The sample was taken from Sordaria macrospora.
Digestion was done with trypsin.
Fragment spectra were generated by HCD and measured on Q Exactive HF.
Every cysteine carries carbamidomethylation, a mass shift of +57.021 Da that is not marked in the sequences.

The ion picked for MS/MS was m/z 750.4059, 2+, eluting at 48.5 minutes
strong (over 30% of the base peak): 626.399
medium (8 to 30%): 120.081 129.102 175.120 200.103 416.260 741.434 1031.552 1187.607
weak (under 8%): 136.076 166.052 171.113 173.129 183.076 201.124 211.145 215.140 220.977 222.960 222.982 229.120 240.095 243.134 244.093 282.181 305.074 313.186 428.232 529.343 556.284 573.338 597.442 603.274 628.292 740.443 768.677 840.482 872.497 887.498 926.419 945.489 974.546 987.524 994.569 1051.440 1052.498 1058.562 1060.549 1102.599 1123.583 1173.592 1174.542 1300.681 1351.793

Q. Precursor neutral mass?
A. The calculation (m/z − 1.00728) × 2 returns 1498.797 Da.

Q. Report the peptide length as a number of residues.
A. The peptide is 13 residues long.

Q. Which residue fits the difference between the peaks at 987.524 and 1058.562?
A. Observed difference: 71.038. Matching residue: alanine (A). Residue mass: 71.037.

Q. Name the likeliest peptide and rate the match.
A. AQLEAM(ox)VDPLIQR
Match probability: 0.90

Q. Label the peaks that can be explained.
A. y5 (626.399) | b2 (200.103) | y1 (175.120) | y10 (1187.607) | y6 (741.434) | y3 (416.260) | y9-CH4SO (994.569) | b2-NH3 (183.076) | b3 (313.186) | y9 (1058.562) | int(LE-CO) (215.140) | int(LE) (243.134) | y8 (987.524) | y4 (529.343) | y7 (840.482) | int(PL) (211.145) | y11 (1300.681)

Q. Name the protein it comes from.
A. Iron-sulfur cluster biogenesis chaperone, mitochondrial (SMACR_03781, A0A8S8ZHR6), residues 341 to 353.

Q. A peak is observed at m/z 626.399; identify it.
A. m/z 626.399 is due to y5, that is, the last 5 residues (PLIQR), charge 1+.

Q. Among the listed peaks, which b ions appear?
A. b2 and b3.